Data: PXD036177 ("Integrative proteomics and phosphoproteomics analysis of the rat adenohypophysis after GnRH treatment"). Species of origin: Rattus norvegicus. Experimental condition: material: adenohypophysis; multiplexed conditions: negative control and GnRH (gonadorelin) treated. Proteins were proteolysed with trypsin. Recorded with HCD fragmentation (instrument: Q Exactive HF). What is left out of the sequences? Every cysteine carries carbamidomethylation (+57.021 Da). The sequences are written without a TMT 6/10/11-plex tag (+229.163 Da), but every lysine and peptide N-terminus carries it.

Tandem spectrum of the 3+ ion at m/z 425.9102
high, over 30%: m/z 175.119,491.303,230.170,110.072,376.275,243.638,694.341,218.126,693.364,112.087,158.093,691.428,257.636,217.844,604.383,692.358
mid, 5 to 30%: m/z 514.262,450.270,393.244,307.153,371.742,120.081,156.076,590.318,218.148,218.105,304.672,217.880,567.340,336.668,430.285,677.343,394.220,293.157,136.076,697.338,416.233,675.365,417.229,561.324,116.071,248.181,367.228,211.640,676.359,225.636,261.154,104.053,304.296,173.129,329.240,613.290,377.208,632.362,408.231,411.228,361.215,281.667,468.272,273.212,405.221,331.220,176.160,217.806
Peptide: M(+15.99)HASLDK (confident)
Mods: oxidation on M1 | Theoretical neutral mass: 1274.7059 Da | Error: +2.3 ppm | Matched intensity: 35% | Backbone bonds with an ion: 6 of 6 | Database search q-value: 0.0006 | Observed mass: 1274.709 Da | Specificity: one end was not made by the enzyme | Order not shown by the fragments: none
Peak annotations: immonium M = 104.053, immonium H = 110.072, whole tag = 230.170, b2²⁺ = 257.636, b3²⁺ = 293.157, b4²⁺ = 336.668, y1 = 376.275, b1 = 377.208, y6²⁺ = 450.270, y2 = 491.303, b2 = 514.262, y3 = 604.383, y4 = 691.428